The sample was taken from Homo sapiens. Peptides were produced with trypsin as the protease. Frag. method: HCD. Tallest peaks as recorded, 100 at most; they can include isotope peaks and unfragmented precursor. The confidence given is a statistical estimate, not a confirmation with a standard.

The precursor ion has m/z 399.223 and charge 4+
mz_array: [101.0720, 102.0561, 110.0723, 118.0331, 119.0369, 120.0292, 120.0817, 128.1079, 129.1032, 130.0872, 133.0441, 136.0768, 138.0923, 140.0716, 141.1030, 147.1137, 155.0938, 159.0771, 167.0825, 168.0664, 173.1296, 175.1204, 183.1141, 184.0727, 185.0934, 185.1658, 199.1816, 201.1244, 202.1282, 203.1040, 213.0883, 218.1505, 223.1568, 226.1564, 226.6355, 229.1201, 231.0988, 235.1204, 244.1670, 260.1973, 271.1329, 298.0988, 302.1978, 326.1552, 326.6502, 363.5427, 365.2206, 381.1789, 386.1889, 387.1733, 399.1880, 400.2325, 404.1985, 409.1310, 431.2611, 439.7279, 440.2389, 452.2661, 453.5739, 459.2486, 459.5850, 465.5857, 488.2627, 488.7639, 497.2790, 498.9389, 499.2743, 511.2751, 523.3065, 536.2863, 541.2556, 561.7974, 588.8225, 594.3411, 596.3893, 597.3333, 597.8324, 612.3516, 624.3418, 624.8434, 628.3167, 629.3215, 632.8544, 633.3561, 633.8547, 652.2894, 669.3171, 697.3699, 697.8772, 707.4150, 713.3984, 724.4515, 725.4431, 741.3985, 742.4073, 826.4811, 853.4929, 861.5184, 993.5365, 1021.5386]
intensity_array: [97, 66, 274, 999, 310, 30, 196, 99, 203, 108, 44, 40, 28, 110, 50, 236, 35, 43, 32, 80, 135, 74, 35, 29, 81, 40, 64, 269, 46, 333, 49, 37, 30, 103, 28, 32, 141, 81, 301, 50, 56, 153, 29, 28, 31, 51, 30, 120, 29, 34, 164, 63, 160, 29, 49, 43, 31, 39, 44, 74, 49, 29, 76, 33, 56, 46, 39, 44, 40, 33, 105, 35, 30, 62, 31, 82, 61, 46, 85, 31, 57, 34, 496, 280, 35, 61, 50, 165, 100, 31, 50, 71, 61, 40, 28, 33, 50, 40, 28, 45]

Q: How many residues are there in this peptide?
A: 14 residues long.

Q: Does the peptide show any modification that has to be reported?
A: Yes. To be listed: carbamidomethylation on C12.

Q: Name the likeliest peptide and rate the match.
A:
- VTEALRAALQHC[Carbamidomethyl]PK (99%)

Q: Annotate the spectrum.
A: Q immonium (101.0720); E immonium (102.0561); H immonium (110.0723); y1-H2O (129.1032); y1-NH3 (130.0872); C(cam) immonium (133.0441); y1 (147.1137); a2 (173.1296); b2-H2O (183.1141); b2 (201.1244); b2 isotope (202.1282); y2-H2O (226.1564); y2 (244.1670); y4++ (271.1329); y5-NH3++ (326.6502); y3-H2O (386.1889); y3-NH3 (387.1733); y3 (404.1985); y13+++ (498.9389); y13+++ isotope (499.2743); y4 (541.2556); y10-NH3++ (588.8225); y10++ (597.3333); y10++ isotope (597.8324); y11-NH3++ (624.3418); y11-NH3++ isotope (624.8434); y11++ (632.8544); y11++ isotope (633.3561); y11++ 2nd isotope (633.8547); y5-NH3 (652.2894); y5 (669.3171); y12++ (697.3699); y12++ isotope (697.8772)

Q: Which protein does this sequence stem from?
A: Alanine--glyoxylate aminotransferase (AGXT, P21549), residues 376 to 389.

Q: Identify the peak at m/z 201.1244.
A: Assignment for m/z 201.1244: b2, i.e. the first 2 residues (VT), charge 1+.

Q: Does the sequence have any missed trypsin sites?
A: 1 missed, following R6.